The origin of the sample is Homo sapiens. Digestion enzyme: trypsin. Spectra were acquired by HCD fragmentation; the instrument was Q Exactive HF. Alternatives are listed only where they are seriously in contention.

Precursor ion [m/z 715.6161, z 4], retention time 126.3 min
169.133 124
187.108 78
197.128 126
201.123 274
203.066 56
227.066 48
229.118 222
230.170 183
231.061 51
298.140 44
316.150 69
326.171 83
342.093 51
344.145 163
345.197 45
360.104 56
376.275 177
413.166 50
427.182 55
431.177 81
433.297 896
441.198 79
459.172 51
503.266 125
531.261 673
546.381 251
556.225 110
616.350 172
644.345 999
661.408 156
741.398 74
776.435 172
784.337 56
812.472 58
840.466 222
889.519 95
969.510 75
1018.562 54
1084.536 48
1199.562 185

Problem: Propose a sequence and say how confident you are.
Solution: (+229.16)-DGELPVEDDIDLSDVELDDLGK(+229.16), firm

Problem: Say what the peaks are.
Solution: 376.275 [y1] | 433.297 [y2] | 546.381 [y3] | 661.408 [y4] | 776.435 [y5] | 889.519 [y6] | 1018.562 [y7] | 345.197 [b1] | 531.261 [b3] | 644.345 [b4] | 741.398 [b5] | 840.466 [b6] | 969.510 [b7] | 1084.536 [b8] | 1199.562 [b9] | 503.266 [a3] | 616.350 [a4] | 812.472 [a6] | 169.133 [int(PV-CO)] | 197.128 [int(PV)] | 201.123 [int(LS)] | 203.066 [int(SD)] | 229.118 [int(VE)] | 231.061 [int(DD)] | 298.140 [int(DLS-H2O)] | 316.150 [int(DLS)] | 326.171 [int(PVE)] | 342.093 [int(EDD-H2O)] | 344.145 [int(VED)] | 360.104 [int(EDD)] | 431.177 [int(DLSD)] | 441.198 [int(PVED)] | 459.172 [int(VEDD)] | 556.225 [int(PVEDD)] | 230.170 [intact tag]